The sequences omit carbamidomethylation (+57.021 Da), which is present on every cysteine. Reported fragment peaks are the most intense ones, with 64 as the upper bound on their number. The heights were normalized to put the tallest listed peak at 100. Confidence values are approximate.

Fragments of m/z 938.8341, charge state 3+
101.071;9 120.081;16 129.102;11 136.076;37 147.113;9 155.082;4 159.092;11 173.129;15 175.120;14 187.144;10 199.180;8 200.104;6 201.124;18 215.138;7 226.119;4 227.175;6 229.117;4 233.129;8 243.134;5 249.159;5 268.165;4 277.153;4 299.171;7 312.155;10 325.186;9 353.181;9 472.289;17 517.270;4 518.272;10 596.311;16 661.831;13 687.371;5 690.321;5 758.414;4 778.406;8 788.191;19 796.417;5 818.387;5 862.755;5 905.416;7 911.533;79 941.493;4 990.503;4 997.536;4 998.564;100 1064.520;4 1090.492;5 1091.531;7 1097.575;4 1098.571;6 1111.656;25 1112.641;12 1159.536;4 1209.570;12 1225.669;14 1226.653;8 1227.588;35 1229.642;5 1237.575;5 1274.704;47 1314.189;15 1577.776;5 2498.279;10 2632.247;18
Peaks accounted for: 998.564 y9, 911.533 y8, 1274.704 y11, 136.076 immonium Y, 1111.656 y10, 201.124 b2, 472.289 y4, 173.129 a2, 175.120 y1, 187.144 TI-CO internal, 101.071 immonium Q, 778.406 b8-H2O, 215.138 TI internal, 299.171 GIQ internal, 200.104 QA internal, 796.417 b8, 249.159 IY-CO internal, 155.082 PG internal, 268.165 PGI internal, 277.153 IY internal
Candidate: TVPGIQAESISAGDTIYISPTQISPLR (confidence 0.90)
Theoretical neutral mass: 2813.4811 Da
Backbone bonds with an ion: 8 of 26
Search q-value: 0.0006
Source protein: H/ACA ribonucleoprotein complex subunit (Tb04.5D20.620, Q57US8)
Order not shown by the fragments: T1-V2, P3-E8, S9-I16, P20-I23, S24-L26

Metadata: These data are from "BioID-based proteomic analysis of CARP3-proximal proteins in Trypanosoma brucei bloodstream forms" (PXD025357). The sample derives from Trypanosoma brucei. Conditions of this sample: material: cells; time: bloodstream form. The sample was digested using trypsin. Spectrometer: Q Exactive. Multiply charged fragments may be listed at their singly charged m/z, since the data were charge-deconvoluted.